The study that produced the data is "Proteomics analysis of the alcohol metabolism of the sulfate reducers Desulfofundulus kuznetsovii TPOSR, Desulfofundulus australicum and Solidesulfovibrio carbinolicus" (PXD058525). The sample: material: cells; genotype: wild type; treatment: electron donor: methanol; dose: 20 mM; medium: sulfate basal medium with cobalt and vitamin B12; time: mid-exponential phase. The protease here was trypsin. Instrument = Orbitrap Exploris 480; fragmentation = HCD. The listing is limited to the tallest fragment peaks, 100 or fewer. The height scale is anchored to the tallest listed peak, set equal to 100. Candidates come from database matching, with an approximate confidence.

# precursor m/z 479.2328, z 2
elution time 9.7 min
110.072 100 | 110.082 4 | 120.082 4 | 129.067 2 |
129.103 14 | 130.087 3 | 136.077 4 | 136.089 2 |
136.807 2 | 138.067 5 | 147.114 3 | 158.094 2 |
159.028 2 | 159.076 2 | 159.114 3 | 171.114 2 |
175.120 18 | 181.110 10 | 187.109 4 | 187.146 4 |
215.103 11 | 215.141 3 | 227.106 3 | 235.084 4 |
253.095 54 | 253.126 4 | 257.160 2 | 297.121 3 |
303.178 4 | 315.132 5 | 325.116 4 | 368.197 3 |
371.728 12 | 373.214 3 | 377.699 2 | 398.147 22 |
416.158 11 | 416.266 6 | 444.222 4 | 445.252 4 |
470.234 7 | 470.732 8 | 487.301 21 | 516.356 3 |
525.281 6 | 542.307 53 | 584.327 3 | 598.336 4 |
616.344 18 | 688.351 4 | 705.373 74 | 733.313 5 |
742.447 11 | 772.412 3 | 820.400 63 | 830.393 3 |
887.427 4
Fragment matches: 175.12 [y1], 445.25 [y4], 542.31 [y5], 705.37 [y6], 820.40 [y7], 253.10 [b2], 416.16 [b3], 158.09 [y1-NH3], 257.16 [y2-NH3], 525.28 [y5-NH3], 688.35 [y6-NH3], 235.08 [b2-H2O], 398.15 [b3-H2O], 368.20 [internal PGNV], 110.07 [imm. H], 136.08 [imm. Y]
Sequences that fit: {"HDYPGNVR": "almost certain, 99%"}
Modified residues: none
Calculated mass: 956.4464 Da
Matched intensity: 66%
Cleavages seen: 5 of 7
From protein: Fis family transcriptional regulator (C3Y92_03345, A0A4P6HRF4)
Protein positions: 348-355